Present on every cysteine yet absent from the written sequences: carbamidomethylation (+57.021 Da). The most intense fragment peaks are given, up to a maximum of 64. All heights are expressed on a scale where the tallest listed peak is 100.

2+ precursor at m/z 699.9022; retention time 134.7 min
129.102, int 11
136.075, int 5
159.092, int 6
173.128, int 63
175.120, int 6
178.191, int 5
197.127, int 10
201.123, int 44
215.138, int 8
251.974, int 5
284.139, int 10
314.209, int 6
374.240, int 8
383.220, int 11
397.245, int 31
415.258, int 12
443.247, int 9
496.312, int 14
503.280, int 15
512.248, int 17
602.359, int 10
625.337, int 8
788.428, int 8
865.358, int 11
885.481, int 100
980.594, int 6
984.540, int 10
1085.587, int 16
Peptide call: SILTVPWVELGGK
Reliability: 0.99
PTMs: none
Elemental formula: C66H107N15O18
Precursor mass error: -1.4 ppm
Cleavages seen: 8 of 12
Protein: Oxysterol-binding protein-related protein 11 (OSBPL11, Q9BXB4)
Neutral mass: 1397.790 Da
Fragment ions: 374.240 y4, 503.280 y5, 602.359 y6, 788.428 y7, 885.481 y8, 443.247 y8²⁺, 984.540 y9, 1085.587 y10, 201.123 b2, 314.209 b3, 415.258 b4, 129.102 y1-H2O, 397.245 b4-H2O, 496.312 b5-H2O, 173.128 a2, 197.127 internal VP, 215.138 internal LT, 284.139 internal PW, 512.248 internal PWVE, 625.337 internal PWVEL, 159.092 imm(W)

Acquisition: The sample was taken from Homo sapiens. Digestion enzyme: trypsin. The instrument in this experiment was Orbitrap Fusion Lumos.